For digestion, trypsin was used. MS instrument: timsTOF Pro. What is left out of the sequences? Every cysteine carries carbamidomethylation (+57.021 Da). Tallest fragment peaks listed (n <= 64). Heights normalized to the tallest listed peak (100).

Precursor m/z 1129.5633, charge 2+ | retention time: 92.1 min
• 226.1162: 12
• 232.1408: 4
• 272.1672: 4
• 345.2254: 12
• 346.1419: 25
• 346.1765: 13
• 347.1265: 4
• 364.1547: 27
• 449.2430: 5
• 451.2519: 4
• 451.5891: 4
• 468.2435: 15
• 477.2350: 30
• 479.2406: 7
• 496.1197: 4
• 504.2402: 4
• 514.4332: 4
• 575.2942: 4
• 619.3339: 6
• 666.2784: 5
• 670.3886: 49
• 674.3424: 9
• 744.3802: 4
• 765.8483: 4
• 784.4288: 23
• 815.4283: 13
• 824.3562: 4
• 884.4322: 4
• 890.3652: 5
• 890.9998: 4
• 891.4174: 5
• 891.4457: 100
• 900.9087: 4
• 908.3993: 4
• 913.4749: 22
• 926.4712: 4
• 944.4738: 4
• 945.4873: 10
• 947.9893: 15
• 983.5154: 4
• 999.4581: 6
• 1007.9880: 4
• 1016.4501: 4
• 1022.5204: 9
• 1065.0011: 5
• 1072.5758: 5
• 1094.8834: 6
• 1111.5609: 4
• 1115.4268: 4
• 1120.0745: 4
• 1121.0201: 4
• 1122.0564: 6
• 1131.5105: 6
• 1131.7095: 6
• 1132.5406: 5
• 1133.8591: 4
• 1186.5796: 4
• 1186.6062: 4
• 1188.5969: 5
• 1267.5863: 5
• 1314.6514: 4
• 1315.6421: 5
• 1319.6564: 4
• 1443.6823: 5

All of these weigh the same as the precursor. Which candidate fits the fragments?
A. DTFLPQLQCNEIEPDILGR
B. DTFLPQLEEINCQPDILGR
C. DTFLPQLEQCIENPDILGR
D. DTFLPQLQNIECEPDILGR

C: DTFLPQLEQCIENPDILGR.

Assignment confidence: high
Fragment annotation: 232.1408 = y2; 345.2254 = y3; 346.1419 = b3-18; 364.1547 = b3; 449.2430 = a4; 468.2435 = internal PQLE; 477.2350 = b4; 670.3886 = y6; 784.4288 = y7; 815.4283 = b7; 891.4457 = y15^2; 913.4749 = y8; 926.4712 = b8-18; 944.4738 = b8; 947.9893 = y16^2; 1186.5796 = y10; 1314.6514 = y11; 1443.6823 = y12